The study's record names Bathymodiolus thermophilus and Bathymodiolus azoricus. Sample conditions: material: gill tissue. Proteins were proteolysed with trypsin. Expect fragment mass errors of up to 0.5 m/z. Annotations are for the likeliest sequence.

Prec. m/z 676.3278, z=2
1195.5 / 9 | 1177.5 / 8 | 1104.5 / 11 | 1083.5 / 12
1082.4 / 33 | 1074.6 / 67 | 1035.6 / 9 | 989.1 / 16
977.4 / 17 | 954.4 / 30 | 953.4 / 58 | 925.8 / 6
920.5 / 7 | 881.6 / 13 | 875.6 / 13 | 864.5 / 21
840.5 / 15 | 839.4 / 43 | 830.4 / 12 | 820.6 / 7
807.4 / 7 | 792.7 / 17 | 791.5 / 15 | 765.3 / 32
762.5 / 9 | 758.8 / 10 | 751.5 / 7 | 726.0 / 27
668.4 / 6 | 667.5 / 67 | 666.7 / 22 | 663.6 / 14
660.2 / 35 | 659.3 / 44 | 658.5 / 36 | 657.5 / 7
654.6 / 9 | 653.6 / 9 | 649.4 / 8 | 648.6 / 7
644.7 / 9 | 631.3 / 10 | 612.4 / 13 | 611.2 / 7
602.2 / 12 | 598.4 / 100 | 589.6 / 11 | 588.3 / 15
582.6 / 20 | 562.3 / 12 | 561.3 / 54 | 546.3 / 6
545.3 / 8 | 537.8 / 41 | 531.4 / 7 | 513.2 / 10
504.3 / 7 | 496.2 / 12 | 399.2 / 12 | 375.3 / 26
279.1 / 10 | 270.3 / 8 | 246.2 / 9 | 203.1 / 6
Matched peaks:
| m/z | ion |
|---|---|
| 375.3 | y3 |
| 504.3 | y4 |
| 561.3 | y5 |
| 839.4 | y7 |
| 953.4 | y8 |
| 1082.4 | y9 |
| 1195.5 | y10 |
| 598.4 | y10²⁺ |
| 399.2 | b4 |
| 513.2 | b5 |
| 791.5 | b7 |
| 977.4 | b9 |
| 496.2 | b5-NH3 |
| 830.4 | b8-H2O |
| 659.3 | b6-NH3 or y6-NH3 |
| 667.5 | precursor-H2O²⁺ |
| 562.3 | y5 isotope |
| 840.5 | y7 isotope |
| 954.4 | y8 isotope |
| 1083.5 | y9 isotope |
Leading candidate: GVLENYDGESLR [very high]
Bonds covered: 7 of 11
Neutral mass: 1350.641 Da
Order not fixed by the main ion series: G1-V2, Y6-D7, S10-R12